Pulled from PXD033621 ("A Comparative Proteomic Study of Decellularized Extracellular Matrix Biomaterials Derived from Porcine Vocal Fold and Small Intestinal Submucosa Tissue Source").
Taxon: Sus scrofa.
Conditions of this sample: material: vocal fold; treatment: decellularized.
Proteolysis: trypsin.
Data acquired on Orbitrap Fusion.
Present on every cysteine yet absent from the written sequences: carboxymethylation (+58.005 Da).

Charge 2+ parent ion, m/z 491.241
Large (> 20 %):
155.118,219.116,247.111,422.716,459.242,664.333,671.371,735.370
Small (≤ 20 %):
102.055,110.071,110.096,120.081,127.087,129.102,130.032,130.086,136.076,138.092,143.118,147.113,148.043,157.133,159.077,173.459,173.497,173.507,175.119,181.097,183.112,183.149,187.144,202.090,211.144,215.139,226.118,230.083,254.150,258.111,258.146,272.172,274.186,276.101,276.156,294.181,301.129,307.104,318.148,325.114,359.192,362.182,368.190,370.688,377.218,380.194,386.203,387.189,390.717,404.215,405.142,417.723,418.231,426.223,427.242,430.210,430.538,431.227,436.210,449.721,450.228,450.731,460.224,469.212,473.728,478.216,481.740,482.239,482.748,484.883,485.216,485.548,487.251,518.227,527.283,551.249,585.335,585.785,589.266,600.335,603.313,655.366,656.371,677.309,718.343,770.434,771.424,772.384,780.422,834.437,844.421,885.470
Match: M[Oxidation]VALM[Oxidation]QEK (very high, 99%)
Modifications: oxidation on M1 and oxidation on M5
Calculated mass: 980.4671 Da
Bonds covered: 7 of 7
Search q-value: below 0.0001
Neutral mass: 980.467 Da
Assignments: Imm-E = 102.055; y1-H2O = 129.102; y1-NH3 = 130.086; y1 = 147.113; b2-CH4SO = 183.112; a2 = 219.116; b2 = 247.111; b3-CH4SO = 254.150; internal-QE = 258.111; y2-H2O = 258.146; internal-M[Oxidation]Q = 276.101; y2 = 276.156; b3 = 318.148; y6++ = 368.190; y3-H2O = 386.203; y3-NH3 = 387.189; y3 = 404.215; internal-M[Oxidation]QE = 405.142; y7++ = 417.723; b4 = 431.227; prec-CH4SO++ = 459.242; internal-ALM[Oxidation]Q = 460.224; prec-H2O++ = 482.239; y4-CH4SO = 487.251; internal-LM[Oxidation]QE = 518.227; y4 = 551.249; y5-CH4SO = 600.335; y5 = 664.333; y6-CH4SO = 671.371; y6-NH3 = 718.343; y6 = 735.370; y7 = 834.437